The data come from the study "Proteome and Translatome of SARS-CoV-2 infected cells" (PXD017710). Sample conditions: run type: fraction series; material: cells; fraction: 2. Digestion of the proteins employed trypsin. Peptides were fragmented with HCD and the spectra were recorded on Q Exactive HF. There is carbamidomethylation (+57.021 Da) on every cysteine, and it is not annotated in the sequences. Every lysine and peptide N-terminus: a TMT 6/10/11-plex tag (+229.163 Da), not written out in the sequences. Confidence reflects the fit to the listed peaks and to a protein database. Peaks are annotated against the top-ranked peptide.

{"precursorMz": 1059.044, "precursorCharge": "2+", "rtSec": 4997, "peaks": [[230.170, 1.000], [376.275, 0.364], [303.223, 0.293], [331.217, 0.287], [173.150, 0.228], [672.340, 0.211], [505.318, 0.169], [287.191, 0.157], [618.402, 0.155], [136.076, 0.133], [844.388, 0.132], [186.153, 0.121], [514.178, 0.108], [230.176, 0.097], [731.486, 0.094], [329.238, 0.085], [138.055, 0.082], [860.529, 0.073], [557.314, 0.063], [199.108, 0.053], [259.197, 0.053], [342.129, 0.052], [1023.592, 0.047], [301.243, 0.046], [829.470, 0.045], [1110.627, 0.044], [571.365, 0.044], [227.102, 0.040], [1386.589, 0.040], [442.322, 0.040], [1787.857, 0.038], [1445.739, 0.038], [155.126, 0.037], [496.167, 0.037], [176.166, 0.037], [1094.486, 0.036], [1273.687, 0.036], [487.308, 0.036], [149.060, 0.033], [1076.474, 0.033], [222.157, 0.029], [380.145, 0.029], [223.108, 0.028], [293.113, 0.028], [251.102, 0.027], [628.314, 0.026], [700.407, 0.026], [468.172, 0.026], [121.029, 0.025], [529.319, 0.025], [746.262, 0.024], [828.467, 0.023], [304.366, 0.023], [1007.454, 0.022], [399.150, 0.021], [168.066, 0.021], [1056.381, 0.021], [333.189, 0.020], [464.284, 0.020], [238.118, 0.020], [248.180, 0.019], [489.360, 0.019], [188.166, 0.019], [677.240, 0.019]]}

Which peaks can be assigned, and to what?
y1 +K	376.275
y2 +E	505.318
y3 +I	618.402
y4 +I	731.486
y5 +E	860.529
y6 +Y	1023.592
y7 +S	1110.627
y8 +Y	1273.687
y10 +GD	1445.739
b1 +T	331.217
b3 +PE	557.314
b4 +D	672.340
b6 +GD	844.388
b7 +Y	1007.454
b8 +S	1094.486
b10 +YE	1386.589
y2-H2O	487.308
b8-H2O	1076.474
a1	303.223
a3	529.319
PE-CO internal	199.108
YS-CO internal	223.108
PE internal	227.102
YS internal	251.102
YE internal	293.113
PED internal	342.129
SYE internal	380.145
PEDG internal	399.150
PEDGD internal	514.178
PEDGDY internal	677.240
imm(Y)	136.076
intact tag	230.170

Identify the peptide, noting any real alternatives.
TPEDGDYSYEIIEK
Chance of being right: 0.99

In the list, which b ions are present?
b1, b3, b4, b6, b7, b8 and b10.

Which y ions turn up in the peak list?
y1, y2, y3, y4, y5, y6, y7, y8 and y10.

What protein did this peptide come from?
Microtubule-associated protein 1B (MAP1B, P46821), residues 1932 to 1945.

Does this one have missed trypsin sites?
Zero missed sites.